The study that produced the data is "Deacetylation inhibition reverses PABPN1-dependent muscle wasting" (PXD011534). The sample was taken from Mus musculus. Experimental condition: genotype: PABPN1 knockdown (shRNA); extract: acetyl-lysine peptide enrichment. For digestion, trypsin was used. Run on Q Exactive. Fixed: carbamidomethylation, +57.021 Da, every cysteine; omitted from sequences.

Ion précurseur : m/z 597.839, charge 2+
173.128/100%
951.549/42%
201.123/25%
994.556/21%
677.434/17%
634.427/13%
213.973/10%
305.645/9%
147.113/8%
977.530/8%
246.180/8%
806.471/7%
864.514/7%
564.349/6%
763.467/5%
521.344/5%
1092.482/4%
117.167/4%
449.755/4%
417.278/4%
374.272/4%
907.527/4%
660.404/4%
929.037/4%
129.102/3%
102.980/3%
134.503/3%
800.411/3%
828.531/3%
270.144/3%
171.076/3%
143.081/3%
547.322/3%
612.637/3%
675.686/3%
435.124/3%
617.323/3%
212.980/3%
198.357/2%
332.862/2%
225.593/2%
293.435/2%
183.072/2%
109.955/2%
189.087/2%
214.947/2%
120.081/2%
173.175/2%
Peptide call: SLSTELFK[Carbamyl]VK
Match probability: 0.90
Elemental formula: C54H91N13O17
Protein match: Myosin-4 (Myh4, Q5SX39)
Measured neutral mass: 1193.663 Da
Peak annotations:
mz,ion
173.128,a2
201.123,b2
994.556,y8
677.434,y5
147.113,y1
977.530,y8-NH3
246.180,y2
806.471,y6
564.349,y4
417.278,y3
907.527,y7
660.404,y5-NH3
129.102,y1-H2O
270.144,b3-H2O
171.076,internal ST-H2O
547.322,y4-NH3
189.087,internal ST
120.081,immonium F